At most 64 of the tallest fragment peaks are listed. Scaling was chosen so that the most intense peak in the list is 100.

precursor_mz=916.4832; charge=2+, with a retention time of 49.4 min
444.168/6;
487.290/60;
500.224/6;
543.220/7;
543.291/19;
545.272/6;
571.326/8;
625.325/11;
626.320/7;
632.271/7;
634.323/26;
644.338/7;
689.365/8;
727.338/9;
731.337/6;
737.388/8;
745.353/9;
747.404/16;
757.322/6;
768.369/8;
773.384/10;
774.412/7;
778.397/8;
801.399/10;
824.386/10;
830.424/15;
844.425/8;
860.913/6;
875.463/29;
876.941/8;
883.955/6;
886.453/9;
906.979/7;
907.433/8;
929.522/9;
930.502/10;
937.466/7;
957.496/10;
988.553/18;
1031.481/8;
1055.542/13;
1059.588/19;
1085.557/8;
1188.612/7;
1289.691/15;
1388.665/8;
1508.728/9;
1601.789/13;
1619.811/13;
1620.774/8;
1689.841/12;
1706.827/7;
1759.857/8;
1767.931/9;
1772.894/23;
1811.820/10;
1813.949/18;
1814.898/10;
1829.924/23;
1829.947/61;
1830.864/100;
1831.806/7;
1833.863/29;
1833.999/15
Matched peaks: y5 at 487.290; y6 +M[+15.9949] at 634.323; y7 +L at 747.404; y8 +Q at 875.463; y9 +L at 988.553; y10 +A at 1059.588; y11 +E at 1188.612; y12 +T at 1289.691; y15 +SGW at 1619.811; b5 at 543.291; b6 +T at 644.338; b7 +E at 773.384; b8 +A at 844.425; b9 +L at 957.496; b10 +Q at 1085.557; y15-H2O at 1601.789; y15-H2O^2 at 801.399; b6-H2O at 626.320
Hits:
1) VISGWTEALQLM[+15.9949]PVGSK: 0.99
Modified residues: oxidation on M12 | Molecular formula: C82H134N20O25S | Theoretical neutral mass: 1830.9550 Da | Precursor mass error: -1.7 ppm | Share of listed intensity explained: 33% | Backbone bonds with an ion: 9 of 16 | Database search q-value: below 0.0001 | From protein: Peptidyl-prolyl cis-trans isomerase (D1631_15770, A0A3M7TJ13) | Position in protein: 92-108 | Observed mass: 1830.952 Da | Order taken from the database: V1-I2, S3-W5, P13-K17

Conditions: Sample organism: Chryseobacterium nematophagum. Protein digestion was performed with trypsin. For these measurements the instrument was timsTOF HT.